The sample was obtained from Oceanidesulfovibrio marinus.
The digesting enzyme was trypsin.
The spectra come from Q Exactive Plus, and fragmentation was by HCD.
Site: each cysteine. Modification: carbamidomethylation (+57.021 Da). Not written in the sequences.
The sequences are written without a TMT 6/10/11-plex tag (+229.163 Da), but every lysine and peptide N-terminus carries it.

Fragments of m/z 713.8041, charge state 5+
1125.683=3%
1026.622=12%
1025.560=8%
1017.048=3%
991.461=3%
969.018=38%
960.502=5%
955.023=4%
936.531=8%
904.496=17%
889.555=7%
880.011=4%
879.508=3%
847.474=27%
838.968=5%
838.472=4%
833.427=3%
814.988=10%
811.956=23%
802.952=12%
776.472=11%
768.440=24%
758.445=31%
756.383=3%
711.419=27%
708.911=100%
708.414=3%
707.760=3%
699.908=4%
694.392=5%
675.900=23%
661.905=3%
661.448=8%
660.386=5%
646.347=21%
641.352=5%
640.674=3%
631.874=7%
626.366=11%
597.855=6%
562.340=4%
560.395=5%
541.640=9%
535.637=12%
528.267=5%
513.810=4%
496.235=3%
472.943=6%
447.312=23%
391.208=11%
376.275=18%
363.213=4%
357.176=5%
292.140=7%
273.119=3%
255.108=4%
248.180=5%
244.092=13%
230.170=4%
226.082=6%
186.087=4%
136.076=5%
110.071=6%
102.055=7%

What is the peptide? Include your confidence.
{"EELNRPLIGVANSANEIVPGHVHLDTIAK": 0.99}

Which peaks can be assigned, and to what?
376.275 y1
447.312 y2
560.395 y3
661.448 y4
776.472 y5
889.555 y6
1026.622 y7
513.810 y7++
1125.683 y8
631.874 y9++
660.386 y10++
708.911 y11++
472.943 y11+++
758.445 y12++
814.988 y13++
879.508 y14++
936.531 y15++
597.855 b8++
626.366 b9++
675.900 b10++
711.419 b11++
768.440 b12++
811.956 b13++
847.474 b14++
904.496 b15++
969.018 b16++
1025.560 b17++
699.908 y11-H2O++
802.952 b13-H2O++
838.472 b14-H2O++
838.968 b14-NH3++
960.502 b16-NH3++
1017.048 b17-NH3++
186.087 int. AN
226.082 int. NE-H2O
244.092 int. NE
255.108 int. ANS-H2O
273.119 int. ANS
292.140 int. PGH
357.176 int. ELN
391.208 int. VPGH
528.267 int. PGHVH
641.352 int. PGHVHL
102.055 immonium E
110.071 immonium H
230.170 whole tag
880.011 y14++ M+1

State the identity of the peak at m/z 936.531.
m/z 936.531 is y15++: the last 15 residues (NEIVPGHVHLDTIAK), charge 2+.